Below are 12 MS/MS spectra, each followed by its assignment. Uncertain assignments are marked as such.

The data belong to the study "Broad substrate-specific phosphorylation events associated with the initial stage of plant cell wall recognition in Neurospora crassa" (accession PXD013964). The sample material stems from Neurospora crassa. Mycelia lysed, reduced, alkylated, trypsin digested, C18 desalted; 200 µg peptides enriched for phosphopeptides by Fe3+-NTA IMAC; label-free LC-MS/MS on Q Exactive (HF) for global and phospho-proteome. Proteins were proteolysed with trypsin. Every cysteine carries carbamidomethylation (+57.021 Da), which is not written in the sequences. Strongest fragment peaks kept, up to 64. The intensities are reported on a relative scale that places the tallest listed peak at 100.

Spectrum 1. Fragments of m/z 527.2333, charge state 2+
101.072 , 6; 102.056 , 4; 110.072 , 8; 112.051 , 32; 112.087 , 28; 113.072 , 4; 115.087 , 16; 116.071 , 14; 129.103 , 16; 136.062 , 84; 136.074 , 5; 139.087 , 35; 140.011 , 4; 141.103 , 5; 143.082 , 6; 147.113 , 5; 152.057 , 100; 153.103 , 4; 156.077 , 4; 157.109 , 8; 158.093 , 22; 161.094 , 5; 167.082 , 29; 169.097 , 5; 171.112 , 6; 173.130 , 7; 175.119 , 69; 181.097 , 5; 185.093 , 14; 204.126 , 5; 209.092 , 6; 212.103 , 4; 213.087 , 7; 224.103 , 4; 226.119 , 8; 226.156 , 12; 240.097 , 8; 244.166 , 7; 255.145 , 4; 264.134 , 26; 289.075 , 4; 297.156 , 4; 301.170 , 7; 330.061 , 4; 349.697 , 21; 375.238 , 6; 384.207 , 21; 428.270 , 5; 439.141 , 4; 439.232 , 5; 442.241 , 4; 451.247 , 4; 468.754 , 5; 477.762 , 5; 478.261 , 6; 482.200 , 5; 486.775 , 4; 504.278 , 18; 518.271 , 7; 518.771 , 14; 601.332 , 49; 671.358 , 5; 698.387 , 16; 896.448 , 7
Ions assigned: {"y1+": 175.119, "y5+": 601.332, "R-NH3 immonium": 112.087, "y1-NH3+": 158.093, "y6++": 349.697, "y7-H3PO4++": 384.207, "y4+": 504.278, "y6+": 698.387, "y1-H2O+": 157.109, "y5++": 301.170, "y3+": 375.238, "a2+": 161.094, "E immonium": 102.056}
Candidate: TSS[Phospho]PPESLR (prob. 0.90); alternatively TS[Phospho]SPPESLR (prob. 0.05)
These differ only in where the modification sits.
Precursor mass error: -1.8 ppm

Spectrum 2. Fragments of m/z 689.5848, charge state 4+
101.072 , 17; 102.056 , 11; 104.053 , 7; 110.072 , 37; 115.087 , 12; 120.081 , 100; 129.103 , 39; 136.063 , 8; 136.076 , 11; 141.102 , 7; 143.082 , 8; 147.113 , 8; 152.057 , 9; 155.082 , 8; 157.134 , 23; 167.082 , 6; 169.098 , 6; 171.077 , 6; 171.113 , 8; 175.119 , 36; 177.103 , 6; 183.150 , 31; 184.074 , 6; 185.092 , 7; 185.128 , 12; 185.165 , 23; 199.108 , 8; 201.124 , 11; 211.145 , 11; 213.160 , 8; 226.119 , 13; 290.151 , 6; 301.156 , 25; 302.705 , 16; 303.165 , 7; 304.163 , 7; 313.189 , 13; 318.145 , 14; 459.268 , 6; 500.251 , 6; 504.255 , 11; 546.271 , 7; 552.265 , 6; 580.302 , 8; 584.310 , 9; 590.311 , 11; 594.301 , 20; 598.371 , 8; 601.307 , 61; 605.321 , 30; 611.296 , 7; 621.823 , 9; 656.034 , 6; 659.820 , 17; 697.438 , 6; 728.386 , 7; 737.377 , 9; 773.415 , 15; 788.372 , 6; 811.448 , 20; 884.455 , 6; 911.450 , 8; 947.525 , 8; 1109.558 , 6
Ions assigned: {"F immonium": 120.081, "H immonium": 110.072, "y1+": 175.119, "y4+": 605.321, "a2+": 185.165, "Q immonium": 101.072, "y6+": 773.415, "b2+": 213.160, "M immonium": 104.053, "y4++": 303.165}
Candidate: LVPPSTAQRPSQHMPTSS[Phospho]PAPFWR (prob. 0.35); alternatively LVPPSTAQRPSQHMPTS[Phospho]SPAPFWR (prob. 0.10); alternatively LVPPSTAQRPSQHMPT[Phospho]SSPAPFWR (prob. 0.05)
These differ only in where the modification sits.

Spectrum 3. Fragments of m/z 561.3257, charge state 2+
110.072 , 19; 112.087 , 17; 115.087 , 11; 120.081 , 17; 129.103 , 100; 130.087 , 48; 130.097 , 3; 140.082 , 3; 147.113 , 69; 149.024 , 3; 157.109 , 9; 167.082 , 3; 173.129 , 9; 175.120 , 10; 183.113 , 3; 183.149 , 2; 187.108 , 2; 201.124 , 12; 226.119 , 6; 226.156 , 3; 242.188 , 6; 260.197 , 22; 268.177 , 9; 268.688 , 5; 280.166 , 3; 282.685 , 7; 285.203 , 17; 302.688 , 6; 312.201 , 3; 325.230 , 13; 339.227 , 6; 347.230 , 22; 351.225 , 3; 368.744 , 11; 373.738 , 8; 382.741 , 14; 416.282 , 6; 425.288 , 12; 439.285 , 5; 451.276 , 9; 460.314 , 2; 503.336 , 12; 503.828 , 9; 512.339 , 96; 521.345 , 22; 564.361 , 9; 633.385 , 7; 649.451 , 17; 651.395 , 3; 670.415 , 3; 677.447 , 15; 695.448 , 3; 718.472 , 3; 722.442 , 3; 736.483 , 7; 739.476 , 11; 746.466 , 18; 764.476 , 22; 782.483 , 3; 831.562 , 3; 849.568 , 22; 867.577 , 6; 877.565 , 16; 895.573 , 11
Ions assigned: {"y1-H2O+": 129.103, "prec-H3PO4++": 512.339, "y1+": 147.113, "y1-NH3+": 130.087, "y2+": 260.197, "b7-H3PO4+": 764.476, "y3+": 347.230, "b2+": 285.203, "R-NH3 immonium": 112.087, "b8-H3PO4+": 877.565, "b6-H3PO4+": 677.447, "b7-H3PO4++": 382.741, "internal-LS": 201.124, "y7-H3PO4+": 739.476, "internal-LS-CO": 173.129, "b5-H3PO4+": 564.361, "b2-NH3+": 268.177, "b4-H3PO4+": 451.276, "b5-H3PO4++": 282.685, "y2-H2O+": 242.188, "b6-H3PO4++": 339.227, "b8-H3PO4++": 439.285, "internal-KP": 226.156, "internal-LS-H2O": 183.113, "y4+": 460.314}
Candidate: RKPS[Phospho]LLSLK (prob. 0.99)
Precursor mass error: -0.1 ppm | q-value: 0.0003

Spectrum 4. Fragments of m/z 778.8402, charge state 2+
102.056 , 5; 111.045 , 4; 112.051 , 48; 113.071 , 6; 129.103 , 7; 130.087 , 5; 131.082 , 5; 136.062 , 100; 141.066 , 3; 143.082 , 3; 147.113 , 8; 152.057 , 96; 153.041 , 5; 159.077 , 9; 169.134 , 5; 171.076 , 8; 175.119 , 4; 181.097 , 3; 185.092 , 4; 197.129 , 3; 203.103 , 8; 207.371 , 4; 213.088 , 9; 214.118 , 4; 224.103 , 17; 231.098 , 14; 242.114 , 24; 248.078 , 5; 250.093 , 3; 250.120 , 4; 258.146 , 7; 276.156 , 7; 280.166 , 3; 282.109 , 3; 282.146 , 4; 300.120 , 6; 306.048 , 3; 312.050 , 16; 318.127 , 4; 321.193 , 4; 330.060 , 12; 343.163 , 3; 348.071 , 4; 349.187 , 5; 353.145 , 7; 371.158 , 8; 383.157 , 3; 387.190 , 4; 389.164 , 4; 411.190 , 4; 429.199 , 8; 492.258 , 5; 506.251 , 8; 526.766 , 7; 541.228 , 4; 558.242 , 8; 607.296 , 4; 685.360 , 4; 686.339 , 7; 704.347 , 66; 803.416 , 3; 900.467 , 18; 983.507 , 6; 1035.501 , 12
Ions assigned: {"y6+": 704.347, "b3-H2O+": 242.114, "y8+": 900.467, "b2+": 159.077, "y4+": 506.251, "internal-PTTEE": 558.242, "b4-H2O+": 371.158, "y1+": 147.113, "internal-PTTE": 429.199, "y6-H2O+": 686.339, "y1-H2O+": 129.103, "y2+": 276.156, "y2-H2O+": 258.146, "y9-H3PO4+": 983.507, "a2+": 131.082, "y9-H3PO4++": 492.258, "E immonium": 102.056, "y1-NH3+": 130.087, "y3-H2O+": 387.190, "b4+": 389.164, "y5+": 607.296, "y7+": 803.416, "b2-H2O+": 141.066}
Candidate: ASTEST[Phospho]PVPTTEEK (prob. 0.95)
Precursor mass error: +0.2 ppm

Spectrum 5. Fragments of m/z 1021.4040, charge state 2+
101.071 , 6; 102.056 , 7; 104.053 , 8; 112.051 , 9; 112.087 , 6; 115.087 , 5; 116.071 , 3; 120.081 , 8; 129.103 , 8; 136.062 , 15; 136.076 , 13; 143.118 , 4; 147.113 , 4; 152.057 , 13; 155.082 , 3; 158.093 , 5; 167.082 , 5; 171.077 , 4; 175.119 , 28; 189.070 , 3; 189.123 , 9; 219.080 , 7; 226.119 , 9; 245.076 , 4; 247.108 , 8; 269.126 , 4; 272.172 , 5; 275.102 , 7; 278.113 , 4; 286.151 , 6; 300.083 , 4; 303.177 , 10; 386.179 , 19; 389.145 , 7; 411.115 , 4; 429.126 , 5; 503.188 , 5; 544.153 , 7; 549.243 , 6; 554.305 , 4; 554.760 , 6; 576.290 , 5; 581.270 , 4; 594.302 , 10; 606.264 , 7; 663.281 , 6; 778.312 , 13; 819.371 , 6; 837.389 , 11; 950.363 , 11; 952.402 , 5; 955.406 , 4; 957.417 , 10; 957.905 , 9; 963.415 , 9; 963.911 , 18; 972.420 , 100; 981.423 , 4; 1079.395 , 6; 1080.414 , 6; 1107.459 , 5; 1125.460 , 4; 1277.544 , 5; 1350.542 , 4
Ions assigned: {"prec-H3PO4++": 972.420, "y1+": 175.119, "internal-RDN": 386.179, "Y immonium": 136.076, "y7+": 837.389, "y2+": 303.177, "y5+": 594.302, "F immonium": 120.081, "b2-H3PO4+": 275.102, "b3-H3PO4+": 389.145, "E immonium": 102.056, "R-NH3 immonium": 112.087, "y9++": 554.760, "y2-NH3+": 286.151, "Q immonium": 101.071, "y7-H2O+": 819.371, "b9-H3PO4+": 1107.459, "y5-H2O+": 576.290, "y1-NH3+": 158.093, "y11-NH3+": 1277.544, "b4-H3PO4+": 503.188, "y8+": 952.402, "b11-H3PO4+": 1350.542, "internal-YN": 278.113}
Candidate: [Acetyl]-S[Phospho]YNNFGERDNEFGSQR (prob. 0.99)
Precursor mass error: -1.4 ppm

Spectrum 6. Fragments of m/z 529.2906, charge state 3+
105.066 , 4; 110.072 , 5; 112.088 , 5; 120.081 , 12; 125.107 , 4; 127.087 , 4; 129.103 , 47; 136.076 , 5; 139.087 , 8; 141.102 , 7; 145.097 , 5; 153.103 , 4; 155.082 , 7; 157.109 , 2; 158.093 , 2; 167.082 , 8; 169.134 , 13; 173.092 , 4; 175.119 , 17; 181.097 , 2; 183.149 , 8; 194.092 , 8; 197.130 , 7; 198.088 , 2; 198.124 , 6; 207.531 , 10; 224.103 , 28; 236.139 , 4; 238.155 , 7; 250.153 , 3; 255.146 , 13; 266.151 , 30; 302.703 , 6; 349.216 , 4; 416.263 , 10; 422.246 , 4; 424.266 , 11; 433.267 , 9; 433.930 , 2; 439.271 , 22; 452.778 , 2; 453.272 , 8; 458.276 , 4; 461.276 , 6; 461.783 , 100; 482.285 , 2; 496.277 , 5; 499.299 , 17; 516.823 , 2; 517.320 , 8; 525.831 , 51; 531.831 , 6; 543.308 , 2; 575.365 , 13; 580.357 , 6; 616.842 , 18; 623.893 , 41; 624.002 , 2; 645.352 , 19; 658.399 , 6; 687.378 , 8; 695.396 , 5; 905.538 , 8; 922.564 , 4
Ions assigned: {"y9++": 461.783, "y10++": 525.831, "y12++": 623.893, "y1+": 175.119, "y5+": 499.299, "y11++": 575.365, "internal-PV-CO": 169.134, "internal-PIGR": 424.266, "y12+++": 416.263, "y9-NH3+": 905.538, "y10-NH3++": 517.320, "y9-NH3++": 453.272, "internal-PV": 197.130, "b2-H2O+": 155.082, "y13-H3PO4++": 658.399, "y7-NH3+": 695.396, "R-NH3 immonium": 112.088, "a2+": 145.097, "b2+": 173.092, "y9+": 922.564, "y5++": 250.153, "y1-NH3+": 158.093, "y1-H2O+": 157.109}
Candidate: ATS[Phospho]PVKPIGRPGLGR (prob. 0.98)
Precursor mass error: -0.1 ppm | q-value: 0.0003

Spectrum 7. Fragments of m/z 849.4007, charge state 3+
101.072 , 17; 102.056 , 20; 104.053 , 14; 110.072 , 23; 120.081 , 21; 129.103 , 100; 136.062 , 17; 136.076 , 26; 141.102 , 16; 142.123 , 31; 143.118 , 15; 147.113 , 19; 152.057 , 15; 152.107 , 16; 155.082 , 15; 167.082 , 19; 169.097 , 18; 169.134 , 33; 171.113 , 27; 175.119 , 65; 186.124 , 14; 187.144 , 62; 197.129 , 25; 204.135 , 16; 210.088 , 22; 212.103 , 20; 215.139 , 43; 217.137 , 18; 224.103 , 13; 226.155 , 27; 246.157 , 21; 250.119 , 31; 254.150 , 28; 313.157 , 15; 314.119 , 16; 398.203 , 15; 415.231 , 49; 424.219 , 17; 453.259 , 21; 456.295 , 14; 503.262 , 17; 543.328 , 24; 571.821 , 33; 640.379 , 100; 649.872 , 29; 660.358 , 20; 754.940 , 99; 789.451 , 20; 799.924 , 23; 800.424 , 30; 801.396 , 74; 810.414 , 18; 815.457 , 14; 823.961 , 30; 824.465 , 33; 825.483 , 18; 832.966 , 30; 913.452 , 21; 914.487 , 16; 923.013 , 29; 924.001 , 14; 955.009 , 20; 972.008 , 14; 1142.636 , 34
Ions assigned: {"y6+": 640.379, "y14++": 754.940, "y1+": 175.119, "a2+": 187.144, "b2+": 215.139, "y11+": 1142.636, "y11++": 571.821, "y16-H3PO4++": 832.966, "y12++": 649.872, "b3-H2O+": 254.150, "Y immonium": 136.076, "b2-H2O+": 197.129, "y5+": 543.328, "y2+": 246.157, "y18-H3PO4++": 955.009, "y15-H3PO4++": 789.451, "internal-PGYGK": 503.262, "y4+": 456.295, "M immonium": 104.053}
Candidate: LTGTS[Phospho]PM[Oxidation]SS[Phospho]PIRPGYGKPSPLAR (prob. 0.85); alternatively LTGT[Phospho]SPM[Oxidation]SS[Phospho]PIRPGYGKPSPLAR (prob. 0.10)
These differ only in where the modification sits.
Precursor mass error: +0.1 ppm

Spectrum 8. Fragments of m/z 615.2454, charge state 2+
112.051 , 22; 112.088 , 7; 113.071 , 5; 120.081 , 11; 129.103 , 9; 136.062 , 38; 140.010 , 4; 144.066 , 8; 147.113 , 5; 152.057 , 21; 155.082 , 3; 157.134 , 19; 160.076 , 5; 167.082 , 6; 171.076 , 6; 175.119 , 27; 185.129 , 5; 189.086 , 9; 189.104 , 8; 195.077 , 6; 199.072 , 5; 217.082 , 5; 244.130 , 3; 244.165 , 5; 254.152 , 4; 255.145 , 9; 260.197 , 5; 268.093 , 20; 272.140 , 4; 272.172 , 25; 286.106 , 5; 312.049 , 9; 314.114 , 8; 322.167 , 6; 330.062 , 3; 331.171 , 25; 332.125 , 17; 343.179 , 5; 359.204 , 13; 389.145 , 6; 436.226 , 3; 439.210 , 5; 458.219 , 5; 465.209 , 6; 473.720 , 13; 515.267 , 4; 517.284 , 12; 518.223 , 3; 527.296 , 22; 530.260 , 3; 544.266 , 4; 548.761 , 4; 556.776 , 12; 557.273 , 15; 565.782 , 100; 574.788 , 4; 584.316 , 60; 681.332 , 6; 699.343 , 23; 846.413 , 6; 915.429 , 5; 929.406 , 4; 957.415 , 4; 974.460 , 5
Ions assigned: {"y6+": 584.316, "y1+": 175.119, "y2+": 272.172, "y7+": 699.343, "y5+": 527.296, "y3+": 359.204, "F immonium": 120.081, "y2-NH3+": 255.145, "a2+": 189.086, "R-NH3 immonium": 112.088, "y8+": 846.413, "y7-H2O+": 681.332, "b2+": 217.082, "y9-H3PO4+": 915.429, "b2-H2O+": 199.072, "y9-H3PO4++": 458.219, "b3-H3PO4+": 286.106}
Candidate: DTS[Phospho]FDGPASPR (prob. 0.98)
Precursor mass error: +0.1 ppm

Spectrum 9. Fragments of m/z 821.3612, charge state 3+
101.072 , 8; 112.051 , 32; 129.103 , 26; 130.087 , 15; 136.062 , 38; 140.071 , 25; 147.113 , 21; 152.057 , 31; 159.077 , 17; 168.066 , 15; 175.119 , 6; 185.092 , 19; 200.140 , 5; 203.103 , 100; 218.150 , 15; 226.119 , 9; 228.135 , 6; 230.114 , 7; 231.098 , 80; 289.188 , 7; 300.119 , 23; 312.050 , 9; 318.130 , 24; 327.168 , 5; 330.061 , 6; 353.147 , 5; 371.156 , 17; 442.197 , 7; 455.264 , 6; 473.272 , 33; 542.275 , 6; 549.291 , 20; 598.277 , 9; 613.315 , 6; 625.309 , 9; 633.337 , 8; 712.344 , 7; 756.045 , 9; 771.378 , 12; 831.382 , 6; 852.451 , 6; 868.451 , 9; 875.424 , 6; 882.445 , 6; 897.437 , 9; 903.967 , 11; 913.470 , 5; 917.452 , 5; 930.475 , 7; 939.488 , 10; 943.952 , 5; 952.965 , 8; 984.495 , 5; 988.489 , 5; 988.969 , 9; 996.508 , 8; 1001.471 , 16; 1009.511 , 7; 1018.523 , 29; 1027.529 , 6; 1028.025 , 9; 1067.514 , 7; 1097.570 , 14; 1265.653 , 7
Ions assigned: {"a2+": 203.103, "b2+": 231.098, "y5+": 473.272, "y1-H2O+": 129.103, "b3+": 318.130, "b3-H2O+": 300.119, "y1+": 147.113, "y12-H3PO4++": 549.291, "internal-PS": 185.092, "internal-SA": 159.077, "b4-H2O+": 371.156, "b11-H3PO4+": 1001.471, "y2+": 218.150, "y1-NH3+": 130.087, "y12-H3PO4+": 1097.570, "y12++": 598.277, "y14-H3PO4++": 633.337, "y23-H3PO4++": 1067.514, "b5-H2O+": 442.197, "y14-H3PO4+": 1265.653, "internal-SAA": 230.114, "y3+": 289.188, "y5-H2O++": 228.135, "y5-H2O+": 455.264, "y2-H2O+": 200.140, "internal-PSAA": 327.168}
Candidate: TESAAASGRTS[Phospho]PAPSSGRAS[Phospho]PSAAK (prob. 0.65); alternatively TESAAASGRTS[Phospho]PAPSS[Phospho]GRASPSAAK (prob. 0.10); alternatively TESAAAS[Phospho]GRTSPAPSSGRAS[Phospho]PSAAK (prob. 0.05); alternatively TESAAASGRT[Phospho]SPAPSSGRAS[Phospho]PSAAK (prob. 0.05)
These differ only in where the modification sits.

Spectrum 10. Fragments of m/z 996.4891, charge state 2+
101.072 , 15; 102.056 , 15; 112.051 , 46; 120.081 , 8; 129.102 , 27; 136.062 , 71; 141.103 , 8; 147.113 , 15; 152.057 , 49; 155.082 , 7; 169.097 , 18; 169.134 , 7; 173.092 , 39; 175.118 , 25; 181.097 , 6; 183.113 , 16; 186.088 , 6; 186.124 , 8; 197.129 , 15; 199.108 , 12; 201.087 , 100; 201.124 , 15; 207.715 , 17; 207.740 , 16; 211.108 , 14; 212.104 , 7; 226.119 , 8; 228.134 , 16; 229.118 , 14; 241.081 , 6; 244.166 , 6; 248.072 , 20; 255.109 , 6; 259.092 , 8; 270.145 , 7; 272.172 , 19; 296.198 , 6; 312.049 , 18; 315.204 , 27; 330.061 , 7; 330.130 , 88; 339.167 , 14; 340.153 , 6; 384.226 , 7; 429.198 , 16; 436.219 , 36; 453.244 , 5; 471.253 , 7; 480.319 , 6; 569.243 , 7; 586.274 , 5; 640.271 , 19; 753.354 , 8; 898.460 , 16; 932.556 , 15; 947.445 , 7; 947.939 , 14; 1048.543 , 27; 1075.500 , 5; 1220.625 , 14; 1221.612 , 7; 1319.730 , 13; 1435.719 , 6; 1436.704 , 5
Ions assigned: {"b2+": 201.087, "b3+": 330.130, "a2+": 173.092, "y3+": 315.204, "y1-H2O+": 129.102, "y10+": 1048.543, "y6+": 640.271, "b4+": 429.198, "E immonium": 102.056, "y2-NH3+": 201.124, "Q immonium": 101.072, "y1+": 147.113, "y12+": 1220.625, "y7+": 753.354, "internal-TAP": 270.145, "y4-H3PO4+": 384.226, "b13-H2O+": 1221.612, "y5-H3PO4+": 471.253, "internal-PVV": 296.198, "y15+": 1435.719, "internal-PVVLA": 480.319}
Candidate: AEEVQGSATAPVVLASS[Phospho]PAK (prob. 0.90); alternatively AEEVQGSATAPVVLAS[Phospho]SPAK (prob. 0.10)
These differ only in where the modification sits.
Precursor mass error: +1.2 ppm

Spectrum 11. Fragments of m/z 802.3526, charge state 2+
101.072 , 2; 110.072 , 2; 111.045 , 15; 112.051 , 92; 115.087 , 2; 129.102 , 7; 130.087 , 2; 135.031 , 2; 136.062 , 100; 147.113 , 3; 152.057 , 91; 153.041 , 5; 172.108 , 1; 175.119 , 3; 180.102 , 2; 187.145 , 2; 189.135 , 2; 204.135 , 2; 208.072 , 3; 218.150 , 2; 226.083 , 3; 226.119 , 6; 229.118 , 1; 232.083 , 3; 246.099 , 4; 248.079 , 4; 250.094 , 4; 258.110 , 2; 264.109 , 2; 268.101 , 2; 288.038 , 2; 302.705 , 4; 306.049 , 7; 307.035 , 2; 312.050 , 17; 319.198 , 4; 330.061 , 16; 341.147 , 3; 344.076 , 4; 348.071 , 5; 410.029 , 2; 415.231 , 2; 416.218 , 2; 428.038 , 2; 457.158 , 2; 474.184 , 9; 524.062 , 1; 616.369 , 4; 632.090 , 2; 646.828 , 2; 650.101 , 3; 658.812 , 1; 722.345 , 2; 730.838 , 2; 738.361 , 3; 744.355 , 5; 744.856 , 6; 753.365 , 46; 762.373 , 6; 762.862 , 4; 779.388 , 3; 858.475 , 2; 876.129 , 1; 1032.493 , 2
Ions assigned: {"prec-H3PO4++": 753.365, "y1-H2O+": 129.102, "y6+": 616.369, "y3+": 319.198, "y1+": 147.113, "Q immonium": 101.072, "y2+": 218.150, "y8+": 858.475, "y1-NH3+": 130.087, "b3-H3PO4+": 258.110}
Candidate: S[Phospho]STM[Oxidation]SGVNQPTVTAK (prob. 0.40); alternatively SSTM[Oxidation]S[Phospho]GVNQPTVTAK (prob. 0.30); alternatively SST[Phospho]M[Oxidation]SGVNQPTVTAK (prob. 0.10); alternatively SS[Phospho]TM[Oxidation]SGVNQPTVTAK (prob. 0.05)
These differ only in where the modification sits.

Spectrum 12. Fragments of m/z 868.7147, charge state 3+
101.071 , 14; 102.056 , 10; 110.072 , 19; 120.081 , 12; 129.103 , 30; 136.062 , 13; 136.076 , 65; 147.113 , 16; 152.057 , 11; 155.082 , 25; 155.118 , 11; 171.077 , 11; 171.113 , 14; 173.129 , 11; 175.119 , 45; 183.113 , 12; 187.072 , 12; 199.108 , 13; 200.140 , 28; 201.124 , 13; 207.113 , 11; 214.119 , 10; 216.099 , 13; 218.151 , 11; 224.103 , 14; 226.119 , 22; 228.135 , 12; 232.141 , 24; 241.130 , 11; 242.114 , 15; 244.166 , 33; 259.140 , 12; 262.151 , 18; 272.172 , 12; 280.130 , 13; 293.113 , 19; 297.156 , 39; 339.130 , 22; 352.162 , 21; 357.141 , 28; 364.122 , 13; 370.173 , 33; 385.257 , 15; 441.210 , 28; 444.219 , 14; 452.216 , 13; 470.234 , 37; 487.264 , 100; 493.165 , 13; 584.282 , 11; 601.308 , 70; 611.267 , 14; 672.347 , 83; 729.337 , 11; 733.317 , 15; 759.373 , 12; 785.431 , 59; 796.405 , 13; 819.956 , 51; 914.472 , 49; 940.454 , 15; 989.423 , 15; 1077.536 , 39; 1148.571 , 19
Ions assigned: {"y4+": 487.264, "y6+": 672.347, "y5+": 601.308, "Y immonium": 136.076, "y7+": 785.431, "y8+": 914.472, "y1+": 175.119, "y9+": 1077.536, "y4-NH3+": 470.234, "internal-PGSQ": 370.173, "internal-PGSQA": 441.210, "b4-H3PO4+": 357.141, "internal-PG": 155.082, "internal-PQ": 226.119, "y10+": 1148.571, "internal-YE": 293.113, "y2+": 262.151, "internal-PGS": 242.114, "b10-H3PO4+": 989.423, "Q immonium": 101.071, "internal-PGS-H2O": 224.103, "internal-LS": 201.124, "internal-SQ": 216.099, "y14++": 759.373, "b2+": 187.072, "internal-LS-H2O": 183.113, "internal-LS-CO": 173.129, "y5-NH3+": 584.282, "E immonium": 102.056}
Candidate: ADS[Phospho]TLSDGM[Oxidation]LPGSQAYELANPQSR (prob. 0.40); alternatively ADST[Phospho]LSDGM[Oxidation]LPGSQAYELANPQSR (prob. 0.30); alternatively ADSTLS[Phospho]DGM[Oxidation]LPGSQAYELANPQSR (prob. 0.25)
These differ only in where the modification sits.